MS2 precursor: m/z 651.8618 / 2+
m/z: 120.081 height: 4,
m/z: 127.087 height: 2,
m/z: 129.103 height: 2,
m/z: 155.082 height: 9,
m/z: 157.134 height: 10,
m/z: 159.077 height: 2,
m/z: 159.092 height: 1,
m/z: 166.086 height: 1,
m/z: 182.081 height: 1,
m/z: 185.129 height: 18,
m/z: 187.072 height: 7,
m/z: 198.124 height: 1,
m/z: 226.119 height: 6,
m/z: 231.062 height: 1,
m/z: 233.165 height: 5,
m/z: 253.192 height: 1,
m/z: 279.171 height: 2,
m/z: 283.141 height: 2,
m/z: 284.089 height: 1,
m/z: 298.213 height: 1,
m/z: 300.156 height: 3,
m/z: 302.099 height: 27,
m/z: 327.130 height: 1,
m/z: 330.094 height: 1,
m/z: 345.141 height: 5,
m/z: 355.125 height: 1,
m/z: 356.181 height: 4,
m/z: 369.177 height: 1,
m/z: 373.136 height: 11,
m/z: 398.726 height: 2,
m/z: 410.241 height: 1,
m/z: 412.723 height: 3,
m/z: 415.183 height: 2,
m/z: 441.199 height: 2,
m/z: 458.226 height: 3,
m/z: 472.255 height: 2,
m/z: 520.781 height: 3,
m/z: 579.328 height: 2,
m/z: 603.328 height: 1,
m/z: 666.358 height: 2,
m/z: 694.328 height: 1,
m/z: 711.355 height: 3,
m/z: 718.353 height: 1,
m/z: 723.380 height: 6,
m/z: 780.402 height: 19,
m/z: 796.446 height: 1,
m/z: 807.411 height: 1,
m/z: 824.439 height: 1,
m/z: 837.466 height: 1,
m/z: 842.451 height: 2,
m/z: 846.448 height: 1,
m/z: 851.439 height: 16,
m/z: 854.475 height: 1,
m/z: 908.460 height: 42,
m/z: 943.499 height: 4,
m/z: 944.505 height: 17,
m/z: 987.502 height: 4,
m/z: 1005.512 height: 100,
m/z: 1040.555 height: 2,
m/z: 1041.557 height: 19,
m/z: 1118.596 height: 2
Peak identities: y1 +Y = 182.081 | y4 +QRL = 579.328 | y5 +S = 666.358 | y6 +G = 723.380 | y7 +G = 780.402 | y8 +A = 851.439 | y9 +G = 908.460 | y10 +P = 1005.512 | y11 +I = 1118.596 | b2 +AL = 185.129 | b3 +I = 298.213 | y10-18 = 987.502 | a2 = 157.134 | internal-PG-28 = 127.087 | internal-PG = 155.082 | internal-PGA = 226.119 | internal-PGAG = 283.141
Shortlist:
1. ALIPGAGGSQRLY [99%]
PTMs: none | Molecular formula: C58H95N17O17 | Calculated mass: 1301.7092 Da | Share of listed intensity explained: 60% | Cleavages seen: 9 of 12 | Measured neutral mass: 1301.709 Da | Order taken from the database: A1-L2, Q10-L12

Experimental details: Material from Caenorhabditis elegans was analysed. Protein digestion was performed with chymotrypsin.